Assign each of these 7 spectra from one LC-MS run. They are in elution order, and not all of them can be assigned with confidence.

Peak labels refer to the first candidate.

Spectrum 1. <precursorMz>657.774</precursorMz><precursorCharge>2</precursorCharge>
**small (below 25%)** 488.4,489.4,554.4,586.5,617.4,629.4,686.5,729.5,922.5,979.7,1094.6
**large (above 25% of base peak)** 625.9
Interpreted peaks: 489.4 y4, 729.5 b5
Candidates, best first:
- RDYFM(ox)PC(cam)PGR (possible)
Observed mass: 1313.533 Da

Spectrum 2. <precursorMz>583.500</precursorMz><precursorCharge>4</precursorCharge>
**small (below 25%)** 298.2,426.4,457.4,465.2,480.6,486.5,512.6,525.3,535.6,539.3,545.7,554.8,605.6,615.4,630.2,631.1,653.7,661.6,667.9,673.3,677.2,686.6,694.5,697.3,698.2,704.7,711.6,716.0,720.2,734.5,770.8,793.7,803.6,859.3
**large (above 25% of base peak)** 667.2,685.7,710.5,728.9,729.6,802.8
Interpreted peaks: 539.3 y4, 685.7 y11^2, 728.9 y12^2 +S, 486.5 y12^3, 802.8 y13^2 +F, 535.6 y13^3, 673.3 y17^3, 615.4 b5, 667.2 y17-H2O^3, 605.6 y10^2 or b10^2, 793.7 y13-H2O^2 or y13-NH3^2
Candidates, best first:
- WQQGN(deam)IFSC(cam)SVM(ox)HEALHNR (possible)
- WQQGNIFSC(cam)SVM(ox)HEALHN(deam)R (unlikely)
- WQQ(deam)GNIFSC(cam)SVM(ox)HEALHNR (unlikely)
- WQ(deam)QGNIFSC(cam)SVM(ox)HEALHNR (unlikely)
Observed mass: 2329.971 Da

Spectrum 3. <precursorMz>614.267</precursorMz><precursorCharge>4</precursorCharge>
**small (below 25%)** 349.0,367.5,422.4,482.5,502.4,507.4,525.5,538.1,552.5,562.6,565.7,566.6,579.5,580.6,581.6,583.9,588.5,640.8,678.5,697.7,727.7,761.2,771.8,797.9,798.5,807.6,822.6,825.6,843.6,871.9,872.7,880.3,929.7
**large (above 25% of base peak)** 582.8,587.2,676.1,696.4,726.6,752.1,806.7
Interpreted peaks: 676.1 y11^2, 726.6 y12^2 +T, 806.7 y13^2 +C(cam), 538.1 y13^3, 587.2 y14^3 +M(ox), 929.7 y15^2 +V, 696.4 b6, 349.0 b6^2, 422.4 b7^2 +M(ox), 588.5 b10^2 +C(cam)TA, 880.3 y7 or y14^2
Candidates, best first:
- RPEVDVM(ox)C(cam)TAFHDNEETFLK (probable)
Observed mass: 2453.039 Da | Order taken from the database: R1-D5, F11-K20

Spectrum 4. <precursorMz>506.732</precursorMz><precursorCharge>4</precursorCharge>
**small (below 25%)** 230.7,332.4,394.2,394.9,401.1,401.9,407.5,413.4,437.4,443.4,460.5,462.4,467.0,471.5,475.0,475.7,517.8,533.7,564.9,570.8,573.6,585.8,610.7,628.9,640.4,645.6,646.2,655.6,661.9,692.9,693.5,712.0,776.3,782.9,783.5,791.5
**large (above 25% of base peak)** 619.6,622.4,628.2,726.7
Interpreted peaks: 460.5 y4, 570.8 y10^2, 619.6 y11^2 +P, 692.9 y12^2 +F, 640.4 b7, 726.7 b14^2, 782.9 b15^2 +L, 622.4 b7-H2O
Candidates, best first:
- AAPSVTLFPPSSEELQANK and a calcium ion in place of two protons (+37.947 Da), position not fixed by the fragments (possible)
Observed mass: 2022.899 Da

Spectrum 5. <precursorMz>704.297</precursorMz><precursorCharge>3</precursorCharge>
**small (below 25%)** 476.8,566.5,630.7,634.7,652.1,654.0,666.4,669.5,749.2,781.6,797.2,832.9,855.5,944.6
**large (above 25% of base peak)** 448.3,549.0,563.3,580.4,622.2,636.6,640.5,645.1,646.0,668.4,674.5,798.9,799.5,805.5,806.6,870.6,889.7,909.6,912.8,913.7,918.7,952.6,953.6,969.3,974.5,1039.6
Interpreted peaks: 448.3 y4, 563.3 y5 +D, 805.5 y7 +LE, 952.6 y8 +F, 476.8 y8^2, 1039.6 y9 +S, 797.2 y13^2, 918.7 y15^2 +NE, 969.3 y16^2 +T, 580.4 b10^2, 654.0 b11^2 +F, 666.4 y11-H2O^2, 909.6 b8 or y15-H2O^2, 806.6 y7 M+1, 953.6 y8 M+1
Candidates, best first:
- SSTNEKDM(ox)YSFLEDMGLK (confident)
Observed mass: 2109.869 Da | Order taken from the database: N4-E5, K6-Y9, L12-E13, M15-K18

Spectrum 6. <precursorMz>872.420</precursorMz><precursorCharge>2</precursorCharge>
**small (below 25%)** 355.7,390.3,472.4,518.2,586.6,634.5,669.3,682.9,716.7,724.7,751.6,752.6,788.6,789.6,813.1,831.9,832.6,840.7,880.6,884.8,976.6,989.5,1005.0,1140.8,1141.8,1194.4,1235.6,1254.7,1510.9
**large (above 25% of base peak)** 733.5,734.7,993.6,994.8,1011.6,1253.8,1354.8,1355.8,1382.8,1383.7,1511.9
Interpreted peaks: 751.6 y6, 1011.6 y8 +FL, 1354.8 y11 +PFV, 390.3 b3 +FNK, 634.5 b5 +PF, 733.5 b6 +V, 880.6 b7 +F, 993.6 b8 +L, 1140.8 b9 +M(ox), 1253.8 b10 +I, 1382.8 b11 +E, 1510.9 b12 +Q, 813.1 b13^2 +N, 976.6 b8-NH3, 734.7 b6 M+1, 752.6 y6 M+1, 994.8 b8 M+1, 1254.7 b10 M+1, 1383.7 b11 M+1
Candidates, best first:
- FNKPFVFLM(ox)IEQNT (confident)
Observed mass: 1742.825 Da | Order taken from the database: F1-K3, P4-F5

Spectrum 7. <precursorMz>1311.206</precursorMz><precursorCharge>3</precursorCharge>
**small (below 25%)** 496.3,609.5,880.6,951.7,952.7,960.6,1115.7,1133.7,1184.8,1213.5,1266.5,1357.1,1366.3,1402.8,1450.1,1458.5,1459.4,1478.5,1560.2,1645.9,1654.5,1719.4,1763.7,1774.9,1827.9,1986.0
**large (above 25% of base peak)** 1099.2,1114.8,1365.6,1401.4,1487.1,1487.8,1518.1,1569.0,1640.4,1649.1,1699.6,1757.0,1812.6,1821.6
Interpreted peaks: 496.3 y4, 609.5 y5 +L, 880.6 y8 +TGI, 951.7 y9 +A, 1114.8 y10 +Y, 1645.9 y14, 1774.9 y15 +E, 1099.2 y18^2 +H(cam)DL, 1365.6 y24^2, 1458.5 y26^2 +DA, 1487.1 y27^2 +G, 960.6 b7, 1266.5 b22^2, 1986.0 y17-NH3, 952.7 y9 M+1, 1115.7 y10 M+1
Candidates, best first:
- YQEDTC(cam)YGDAGSAFAVH(cam)DLEEDTWYATGILSFDK (unlikely)
- YQEDTC(cam)YGDAGSAFAVHD(cam)LEEDTWYATGILSFDK (unlikely)
Observed mass: 3930.596 Da

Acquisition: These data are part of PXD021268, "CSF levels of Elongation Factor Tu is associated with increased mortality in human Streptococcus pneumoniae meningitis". The sample derives from Homo sapiens. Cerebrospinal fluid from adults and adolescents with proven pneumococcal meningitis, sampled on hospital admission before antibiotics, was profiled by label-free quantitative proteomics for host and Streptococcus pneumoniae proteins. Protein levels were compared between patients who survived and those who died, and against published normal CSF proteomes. Recorded for this sample: material: cerebrospinal fluid; clinical group: pneumococcal meningitis; time: hospital admission, before antibiotics. Protease used: trypsin. Setup: LTQ Orbitrap, CID. MS2 resolution: low (0.5 m/z tolerance).